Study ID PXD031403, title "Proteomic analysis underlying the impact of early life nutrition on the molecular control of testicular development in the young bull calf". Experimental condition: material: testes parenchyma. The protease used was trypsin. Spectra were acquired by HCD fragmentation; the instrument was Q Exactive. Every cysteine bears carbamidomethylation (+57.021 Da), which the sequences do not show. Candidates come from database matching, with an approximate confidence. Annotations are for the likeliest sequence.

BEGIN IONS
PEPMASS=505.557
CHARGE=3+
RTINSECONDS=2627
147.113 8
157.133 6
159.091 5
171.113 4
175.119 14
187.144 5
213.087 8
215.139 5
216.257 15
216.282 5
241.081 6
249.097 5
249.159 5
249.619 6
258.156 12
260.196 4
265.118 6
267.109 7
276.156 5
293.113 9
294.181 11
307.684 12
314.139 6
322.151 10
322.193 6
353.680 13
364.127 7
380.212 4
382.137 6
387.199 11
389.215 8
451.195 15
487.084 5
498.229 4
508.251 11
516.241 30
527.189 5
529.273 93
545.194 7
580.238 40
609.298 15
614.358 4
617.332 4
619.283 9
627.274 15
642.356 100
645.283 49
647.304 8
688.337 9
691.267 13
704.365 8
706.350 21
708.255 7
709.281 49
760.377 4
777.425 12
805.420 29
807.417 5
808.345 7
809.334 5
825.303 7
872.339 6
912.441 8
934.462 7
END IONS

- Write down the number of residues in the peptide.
  12 residues in total.

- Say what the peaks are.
  175.119 y1; 249.097 b2-H2O; 267.109 b2; 353.680 y6^2+; 364.127 b3-H2O; 382.137 b3; 508.251 y4; 527.189 b4-H2O; 545.194 b4; 609.298 y5; 688.337 y6-H2O; 706.350 y6; 708.255 b5

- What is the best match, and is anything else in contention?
  * EHDYYTPTGEFR (firm, 99%)
Probable second peptide in the scan: SRLGDLYEEEM[Oxidation]R [z=3] - 451.195 y3; 529.273 b5; 580.238 y4; 642.356 b6; 709.281 y5; 805.420 b7; 872.339 y6; 934.462 b8